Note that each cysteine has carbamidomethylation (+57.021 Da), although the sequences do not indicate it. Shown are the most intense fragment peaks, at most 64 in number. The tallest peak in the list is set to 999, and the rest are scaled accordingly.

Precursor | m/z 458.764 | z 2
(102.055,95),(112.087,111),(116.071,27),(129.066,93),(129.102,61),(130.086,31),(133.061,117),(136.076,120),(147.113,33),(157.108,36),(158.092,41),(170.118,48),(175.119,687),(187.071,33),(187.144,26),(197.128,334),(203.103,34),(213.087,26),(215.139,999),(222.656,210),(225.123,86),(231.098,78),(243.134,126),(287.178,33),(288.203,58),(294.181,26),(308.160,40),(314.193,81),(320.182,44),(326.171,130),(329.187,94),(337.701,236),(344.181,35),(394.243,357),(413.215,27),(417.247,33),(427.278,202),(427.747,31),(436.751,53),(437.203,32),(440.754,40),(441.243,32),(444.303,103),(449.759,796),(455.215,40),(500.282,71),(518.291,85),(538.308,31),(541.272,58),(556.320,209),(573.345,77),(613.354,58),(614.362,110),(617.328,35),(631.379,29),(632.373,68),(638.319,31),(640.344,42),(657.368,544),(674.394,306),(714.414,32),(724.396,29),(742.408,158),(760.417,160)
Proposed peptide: RELTELR, highly likely, 90%
PTMs: none | Monoisotopic mass: 915.5138 Da | Intensity explained: 32% | Backbone bonds with an ion: 6 of 6 | Precursor neutral mass: 915.513 Da | Residues whose order the peaks leave open: none
Matched peaks: y1 +R 175.119 | y2 +L 288.203 | y3 +E 417.247 | y4 +T 518.291 | y5 +L 631.379 | y6 +E 760.417 | b4 500.282 | b6 +EL 742.408 | y1-H2O 157.108 | y1-NH3 158.092 | b6-H2O 724.396 | a6 714.414 | parent-H2O(2+) 449.759 | internal ELT-H2O 326.171 | internal ELT 344.181 | imm(E) 102.055 | imm(R-NH3) 112.087

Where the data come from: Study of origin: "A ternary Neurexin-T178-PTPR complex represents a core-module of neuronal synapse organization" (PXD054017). The study's record names Mus musculus and Rattus norvegicus. The sample: genotype: T178B knockdown (shRNA); treatment: affinity purification with anti-PTPRS; method: Q Exactive HF-X, HCD top25. Peptides were generated by digestion with trypsin.